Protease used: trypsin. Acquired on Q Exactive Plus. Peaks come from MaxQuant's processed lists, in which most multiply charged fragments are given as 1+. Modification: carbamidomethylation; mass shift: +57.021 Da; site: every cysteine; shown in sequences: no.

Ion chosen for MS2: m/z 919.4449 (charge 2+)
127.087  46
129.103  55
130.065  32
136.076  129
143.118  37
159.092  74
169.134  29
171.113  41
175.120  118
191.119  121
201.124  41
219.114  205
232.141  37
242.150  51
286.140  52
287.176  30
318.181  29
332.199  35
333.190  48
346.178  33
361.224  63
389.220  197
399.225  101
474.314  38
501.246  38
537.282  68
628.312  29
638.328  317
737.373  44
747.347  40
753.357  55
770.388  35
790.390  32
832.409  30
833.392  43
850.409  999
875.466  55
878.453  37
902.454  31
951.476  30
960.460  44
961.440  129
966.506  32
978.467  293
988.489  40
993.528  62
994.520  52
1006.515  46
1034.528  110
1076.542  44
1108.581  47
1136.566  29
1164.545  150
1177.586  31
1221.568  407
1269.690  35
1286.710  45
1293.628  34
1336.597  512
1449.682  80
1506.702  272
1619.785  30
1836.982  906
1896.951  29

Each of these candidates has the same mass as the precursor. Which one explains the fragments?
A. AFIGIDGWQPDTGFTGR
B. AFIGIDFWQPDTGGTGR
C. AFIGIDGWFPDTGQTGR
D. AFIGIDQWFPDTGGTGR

Answer A: AFIGIDGWQPDTGFTGR. The b and y ions that match come to 18 for A, 11 for B, 13 for C and 11 for D.

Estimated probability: 99%
Interpreted peaks: 143.118 is int. IG-CO | 159.092 is immonium W | 171.113 is int. IG | 175.120 is y(1) | 191.119 is a(2) | 219.114 is b(2) | 232.141 is y(2) | 286.140 is int. GID | 318.181 is int. FIG | 332.199 is b(3) | 333.190 is y(3) | 361.224 is a(4) | 389.220 is b(4) | 399.225 is int. IGID | 537.282 is y(5) | 638.328 is y(6) | 753.357 is y(7) | 850.409 is y(8) | 960.460 is y(9)-H2O | 961.440 is y(9)-NH3 | 978.467 is y(9) | 988.489 is b(9) | 1164.545 is y(10) | 1221.568 is y(11) | 1336.597 is y(12) | 1449.682 is y(13) | 1506.702 is y(14) | 1619.785 is y(15)